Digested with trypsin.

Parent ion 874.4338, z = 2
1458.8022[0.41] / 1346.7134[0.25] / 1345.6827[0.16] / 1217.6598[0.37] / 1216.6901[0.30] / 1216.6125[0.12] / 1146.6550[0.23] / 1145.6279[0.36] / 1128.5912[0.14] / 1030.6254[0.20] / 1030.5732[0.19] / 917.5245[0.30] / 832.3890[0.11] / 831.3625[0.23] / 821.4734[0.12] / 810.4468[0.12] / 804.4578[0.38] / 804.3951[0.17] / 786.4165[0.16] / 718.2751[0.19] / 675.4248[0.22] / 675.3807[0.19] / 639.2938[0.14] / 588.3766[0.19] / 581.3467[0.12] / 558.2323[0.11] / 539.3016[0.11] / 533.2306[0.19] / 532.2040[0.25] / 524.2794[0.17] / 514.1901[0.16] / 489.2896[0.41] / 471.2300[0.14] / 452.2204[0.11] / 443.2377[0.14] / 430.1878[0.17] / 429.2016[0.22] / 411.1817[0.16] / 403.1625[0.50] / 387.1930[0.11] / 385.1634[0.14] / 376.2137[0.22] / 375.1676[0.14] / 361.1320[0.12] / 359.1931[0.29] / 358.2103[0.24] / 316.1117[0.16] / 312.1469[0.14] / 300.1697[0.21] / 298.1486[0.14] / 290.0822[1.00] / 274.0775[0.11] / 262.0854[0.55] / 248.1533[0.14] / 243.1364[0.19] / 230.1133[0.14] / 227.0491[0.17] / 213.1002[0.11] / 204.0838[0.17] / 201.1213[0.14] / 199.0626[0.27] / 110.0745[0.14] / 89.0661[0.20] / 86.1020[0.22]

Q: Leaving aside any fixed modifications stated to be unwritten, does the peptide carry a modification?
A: Affirmative: carbamidomethylation on C1.

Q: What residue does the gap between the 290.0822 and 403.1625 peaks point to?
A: The interval measures 113.0803 and matches leucine or isoleucine (L/I), residue mass 113.0841.

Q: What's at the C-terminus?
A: K, that is, lysine.

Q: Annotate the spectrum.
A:
230.1133: internal QT
243.1364: internal EL
262.0854: a(2)+
290.0822: b(2)+
358.2103: y(3)-H2O+
359.1931: y(3)-NH3+
375.1676: a(3)+
376.2137: y(3)+
385.1634: b(3)-H2O+
403.1625: b(3)+
429.2016: internal LEAD
514.1901: b(4)-H2O+
532.2040: b(4)+
588.3766: y(5)+
718.2751: b(6)+
804.4578: y(7)+
831.3625: b(7)+
917.5245: y(8)+
1030.6254: y(9)+
1145.6279: y(10)+
1216.6901: y(11)+
1458.8022: y(13)+

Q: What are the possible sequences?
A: C[Carbamidomethyl]ELEADLIESVLQTK (confidence 99%)

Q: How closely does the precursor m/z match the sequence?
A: From the calculated m/z, 874.4428, an error of -10.2 ppm follows.

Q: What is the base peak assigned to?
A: The m/z 290.0822 peak is b(2)+, meaning the first 2 residues (CE), charge 1+.

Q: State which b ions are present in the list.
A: b2, b3, b4, b6 and b7.

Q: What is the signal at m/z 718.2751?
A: m/z 718.2751 = b(6)+; the first 6 residues (CELEAD), charge 1+.